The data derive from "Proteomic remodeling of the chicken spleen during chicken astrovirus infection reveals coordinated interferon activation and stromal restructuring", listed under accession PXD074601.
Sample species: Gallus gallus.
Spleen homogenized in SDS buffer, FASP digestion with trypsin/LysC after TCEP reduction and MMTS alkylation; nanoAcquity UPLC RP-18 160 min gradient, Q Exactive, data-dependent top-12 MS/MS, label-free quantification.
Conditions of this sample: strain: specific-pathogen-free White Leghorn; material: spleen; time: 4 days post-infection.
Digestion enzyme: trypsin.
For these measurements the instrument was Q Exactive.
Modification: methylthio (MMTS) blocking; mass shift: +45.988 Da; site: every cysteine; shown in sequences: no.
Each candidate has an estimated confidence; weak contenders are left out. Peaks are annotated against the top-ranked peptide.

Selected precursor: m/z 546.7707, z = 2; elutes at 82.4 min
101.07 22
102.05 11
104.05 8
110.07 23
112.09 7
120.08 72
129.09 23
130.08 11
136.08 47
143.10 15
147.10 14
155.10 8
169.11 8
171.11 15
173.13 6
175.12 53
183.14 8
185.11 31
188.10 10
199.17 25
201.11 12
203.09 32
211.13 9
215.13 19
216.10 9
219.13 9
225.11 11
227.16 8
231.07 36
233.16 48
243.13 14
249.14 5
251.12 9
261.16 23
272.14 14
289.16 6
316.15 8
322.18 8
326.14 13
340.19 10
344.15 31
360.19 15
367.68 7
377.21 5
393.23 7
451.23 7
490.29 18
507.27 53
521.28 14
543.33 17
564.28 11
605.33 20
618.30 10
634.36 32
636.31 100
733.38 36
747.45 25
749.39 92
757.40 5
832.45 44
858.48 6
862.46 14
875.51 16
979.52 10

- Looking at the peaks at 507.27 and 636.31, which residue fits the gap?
  Measured gap 129.04 versus residue mass 129.04: a match to glutamate (E).

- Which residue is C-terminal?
  Residue: arginine (R).

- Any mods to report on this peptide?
  None.

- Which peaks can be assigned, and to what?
  y1 (175.12), y2 (289.16), y4 (507.27), y5 (636.31), y6 (749.39), b3 (344.15), y5-H2O (618.30), a3 (316.15), immonium R-NH3 (112.09), immonium F (120.08)

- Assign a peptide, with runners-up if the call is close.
  DDIIEFANR
Match confidence: 0.99
Looks chimeric with: NTQILQAFR, 2+, precursor 545.80. Ions: b2 (216.10), y3 (393.23), y4 (521.28), y5 (634.36), y6 (747.45), y7 (875.51)